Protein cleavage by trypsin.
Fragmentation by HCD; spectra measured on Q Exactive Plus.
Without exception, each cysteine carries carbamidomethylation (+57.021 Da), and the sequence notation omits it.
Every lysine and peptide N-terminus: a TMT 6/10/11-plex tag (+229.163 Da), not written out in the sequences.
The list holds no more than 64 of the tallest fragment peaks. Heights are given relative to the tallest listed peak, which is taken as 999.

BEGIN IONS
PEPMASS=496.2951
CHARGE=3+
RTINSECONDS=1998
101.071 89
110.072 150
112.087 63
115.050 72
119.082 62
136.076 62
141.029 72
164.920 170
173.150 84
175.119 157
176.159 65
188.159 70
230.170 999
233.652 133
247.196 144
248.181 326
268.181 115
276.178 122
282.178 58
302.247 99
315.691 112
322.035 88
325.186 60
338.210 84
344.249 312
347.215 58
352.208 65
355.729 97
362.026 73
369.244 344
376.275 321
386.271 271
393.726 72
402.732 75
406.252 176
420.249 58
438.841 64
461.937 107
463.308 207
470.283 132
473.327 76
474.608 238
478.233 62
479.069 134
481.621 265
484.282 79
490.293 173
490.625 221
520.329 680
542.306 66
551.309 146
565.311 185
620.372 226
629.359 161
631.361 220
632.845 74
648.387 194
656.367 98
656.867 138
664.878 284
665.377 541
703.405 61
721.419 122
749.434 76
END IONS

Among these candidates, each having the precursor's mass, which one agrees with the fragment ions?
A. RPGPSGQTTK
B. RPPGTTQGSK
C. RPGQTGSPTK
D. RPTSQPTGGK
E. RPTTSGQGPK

Pick B, RPPGTTQGSK. Matched b and y ions: 3 for A, 9 for B, 3 for C, 3 for D and 4 for E.

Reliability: confident
Interpreted peaks: 230.170 (whole tag), 520.329 (y3+), 376.275 (y1+), 386.271 (b1+), 620.372 (b4-NH3+), 490.625 (p-NH3+++), 631.361 (y4-NH3+), 463.308 (y2+), 648.387 (y4+), 490.293 (p-H2O+++), 551.309 (y9++), 233.652 (b2-NH3++), 721.419 (b5-NH3+), 315.691 (y4-H2O++), 101.071 (imm. Q), 484.282 (b7++), 749.434 (y5+), 542.306 (y9-H2O++), 112.087 (imm. R-NH3), 282.178 (b3-NH3++), 420.249 (b6++)